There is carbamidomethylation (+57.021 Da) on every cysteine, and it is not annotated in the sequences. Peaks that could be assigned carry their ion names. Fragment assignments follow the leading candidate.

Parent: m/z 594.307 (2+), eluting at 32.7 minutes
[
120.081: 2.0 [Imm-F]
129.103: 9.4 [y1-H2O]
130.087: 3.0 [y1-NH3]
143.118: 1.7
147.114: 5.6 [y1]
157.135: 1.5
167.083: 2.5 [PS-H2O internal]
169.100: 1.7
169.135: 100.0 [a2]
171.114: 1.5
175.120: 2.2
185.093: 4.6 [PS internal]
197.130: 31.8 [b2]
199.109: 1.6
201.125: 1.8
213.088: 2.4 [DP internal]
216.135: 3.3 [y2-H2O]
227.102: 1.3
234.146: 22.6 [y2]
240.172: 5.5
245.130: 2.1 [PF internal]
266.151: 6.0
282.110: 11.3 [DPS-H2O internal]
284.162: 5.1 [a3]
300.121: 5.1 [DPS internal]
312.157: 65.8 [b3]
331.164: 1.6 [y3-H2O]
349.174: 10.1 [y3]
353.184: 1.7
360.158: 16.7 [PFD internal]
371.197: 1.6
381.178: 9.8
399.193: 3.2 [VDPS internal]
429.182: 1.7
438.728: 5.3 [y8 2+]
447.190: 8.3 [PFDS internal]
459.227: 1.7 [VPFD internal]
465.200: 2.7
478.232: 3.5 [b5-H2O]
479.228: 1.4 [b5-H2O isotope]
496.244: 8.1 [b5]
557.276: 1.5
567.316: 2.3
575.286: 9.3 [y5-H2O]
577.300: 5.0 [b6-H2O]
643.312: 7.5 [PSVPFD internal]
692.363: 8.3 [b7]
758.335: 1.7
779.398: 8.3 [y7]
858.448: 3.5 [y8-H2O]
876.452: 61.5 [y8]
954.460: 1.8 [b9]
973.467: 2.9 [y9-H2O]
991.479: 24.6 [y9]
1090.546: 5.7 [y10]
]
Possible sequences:
1. PVDPSVPFDSK [0.99]
Modified residues: none
Formula: C54H82N12O18
Theoretical neutral mass: 1186.5870 Da
Matched intensity: 91%
Measured neutral mass: 1186.599 Da
Order not fixed by the main ion series: V6-P7

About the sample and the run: Data were collected with HCD fragmentation on Orbitrap Fusion ETD. The peptides are synthetic standards.